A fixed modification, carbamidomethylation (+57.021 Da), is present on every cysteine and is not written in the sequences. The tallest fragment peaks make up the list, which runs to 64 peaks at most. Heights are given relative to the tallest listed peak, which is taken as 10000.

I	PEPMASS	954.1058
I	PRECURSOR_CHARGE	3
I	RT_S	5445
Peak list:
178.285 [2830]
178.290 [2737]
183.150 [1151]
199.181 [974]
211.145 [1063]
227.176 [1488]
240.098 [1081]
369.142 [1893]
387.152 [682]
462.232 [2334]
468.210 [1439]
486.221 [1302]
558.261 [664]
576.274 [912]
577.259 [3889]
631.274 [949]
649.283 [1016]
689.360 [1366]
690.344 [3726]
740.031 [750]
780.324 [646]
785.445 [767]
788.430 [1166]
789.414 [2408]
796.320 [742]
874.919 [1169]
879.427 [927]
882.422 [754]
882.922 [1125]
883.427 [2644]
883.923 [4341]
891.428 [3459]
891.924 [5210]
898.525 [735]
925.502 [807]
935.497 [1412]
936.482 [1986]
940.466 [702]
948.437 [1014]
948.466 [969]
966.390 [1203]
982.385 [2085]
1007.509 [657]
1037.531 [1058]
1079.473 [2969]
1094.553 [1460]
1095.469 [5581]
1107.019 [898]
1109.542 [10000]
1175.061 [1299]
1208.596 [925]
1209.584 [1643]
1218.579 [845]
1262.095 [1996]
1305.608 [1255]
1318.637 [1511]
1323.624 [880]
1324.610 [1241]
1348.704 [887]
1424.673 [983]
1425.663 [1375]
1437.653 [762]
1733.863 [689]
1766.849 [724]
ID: EQEVYM[Oxidation]GEIPLMTDNGTFVIN[Deamidated]GTER, leaning, 65%; or EQEVYMGEIPLM[Oxidation]TDNGTFVIN[Deamidated]GTER, doubtful, 30%
From protein: DNA-directed RNA polymerase subunit beta (rpoB, P0A8V4) | Residues: 119-143 | Taxon: Escherichia coli | Observed mass: 2859.296 Da
Interpreted peaks (best match):
y4: 462.232
y5: 577.259
y6: 690.344
y7: 789.414
y8: 936.482
y9: 1037.531
y10: 1094.553
y11: 1208.596
y12: 1323.624
y13: 1424.673
y16(2+): 883.427
b3: 387.152
b4: 486.221
b5: 649.283
b6: 796.320
b8: 982.385
b9: 1095.469
b11: 1305.608
y16-NH3(2+): 874.919
b2-H2O: 240.098
b3-H2O: 369.142
b4-H2O: 468.210
b5-H2O: 631.274
precursor-NH3(3+): 948.437
internal-PLMTD: 558.261
y16(2+)+i: 883.923

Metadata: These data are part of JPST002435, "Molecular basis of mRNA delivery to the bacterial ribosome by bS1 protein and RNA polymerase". The sample was sourced from Escherichia coli. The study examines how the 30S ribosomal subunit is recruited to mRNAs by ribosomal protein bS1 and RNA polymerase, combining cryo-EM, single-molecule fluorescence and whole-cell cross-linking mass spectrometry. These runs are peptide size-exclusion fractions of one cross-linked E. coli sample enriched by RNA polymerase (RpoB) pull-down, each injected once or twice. Conditions of this sample: fraction: peptide SEC fraction 8. Proteolysis: trypsin. The fragmentation method was HCD, and the measurements were made on Orbitrap Fusion Lumos.